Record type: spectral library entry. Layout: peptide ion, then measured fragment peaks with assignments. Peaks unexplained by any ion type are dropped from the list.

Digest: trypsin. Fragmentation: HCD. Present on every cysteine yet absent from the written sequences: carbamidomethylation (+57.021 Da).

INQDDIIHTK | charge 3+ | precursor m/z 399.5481
129.1021; 999 <y1-H2O>
130.0874; 500 <y1-NH3>
147.1128; 603 <y1>
228.1346; 290 <b2>
248.1618; 556 <y2>
385.2177; 834 <y3>
476.7455; 347 <y8-NH3++>
498.3095; 741 <y4>
841.4374; 815 <y7>
Estimated confidence: 0.99

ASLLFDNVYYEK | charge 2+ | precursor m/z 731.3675
159.0771; 112 <b2>
173.1289; 77 <int. SL-CO>
183.1128; 35 <int. SL-H2O>
201.1238; 87 <int. SL>
230.0780; 63 <int. DN>
233.1653; 57 <int. LF-CO>
254.1506; 999 <b3-H2O>
258.1450; 87 <y2-H2O>
261.1597; 49 <int. LF>
272.1607; 195 <b3>
276.1562; 94 <y2>
314.2087; 50 <int. SLL>
329.1459; 81 <int. DNV>
357.2502; 70 <a4>
377.1432; 43 <int. FDN>
385.2444; 49 <b4>
439.2207; 302 <y3>
476.2133; 86 <int. FDNV>
492.2134; 47 <int. DNVY>
602.2830; 313 <y4>
701.3517; 87 <y5>
815.4003; 154 <y6>
930.4219; 303 <y7>
1077.4906; 701 <y8>
1190.5725; 293 <y9>
Estimated confidence: 0.99

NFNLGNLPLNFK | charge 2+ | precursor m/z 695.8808
147.1129; 247 <y1>
171.1128; 147 <int. LG>
234.1237; 999 <a2>
245.0927; 148 <b2-NH3>
262.1184; 921 <b2>
294.1824; 231 <y2>
325.1877; 164 <int. NLP>
376.1628; 330 <b3>
408.2253; 276 <y3>
601.3366; 179 <y5-NH3>
618.3610; 907 <y5>
731.4468; 162 <y6>
845.4857; 170 <y7>
902.5129; 649 <y8>
1015.5984; 224 <y9>
1129.6268; 173 <y10>
Estimated confidence: 0.99

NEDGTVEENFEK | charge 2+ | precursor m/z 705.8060
147.1135; 280 <y1>
216.0977; 999 <a2>
226.0830; 472 <b2-H2O>
227.0678; 184 <b2-NH3>
244.0934; 996 <b2>
277.1213; 174 <int. FE>
359.1202; 178 <b3>
423.2251; 160 <y3>
537.2692; 350 <y4>
666.3033; 388 <y5>
795.3561; 920 <y6>
894.4111; 743 <y7>
1052.5046; 665 <y9>
1149.4987; 194 <y10-H2O>
1167.5081; 994 <y10>
Estimated confidence: 0.99

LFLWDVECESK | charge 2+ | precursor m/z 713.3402
159.0921; 271 <imm(W)>
201.1236; 51 <int. VE-CO>
216.1348; 33 <y2-H2O>
229.1189; 66 <int. VE>
233.1652; 999 <a2>
234.1449; 71 <y2>
261.1599; 934 <b2>
272.1763; 142 <int. LW-CO>
290.0822; 63 <int. EC>
300.1704; 102 <int. LW>
302.1145; 81 <int. WD>
374.2415; 81 <b3>
415.1991; 88 <int. LWD>
518.2033; 29 <y8-NH3++>
523.2192; 273 <y4>
652.2610; 195 <y5>
751.3329; 277 <y6>
866.3561; 533 <y7>
1034.4309; 38 <y8-H2O>
1035.4098; 40 <y8-NH3>
1052.4397; 566 <y8>
1165.5260; 319 <y9>
1312.5959; 52 <y10>
Estimated confidence: 0.99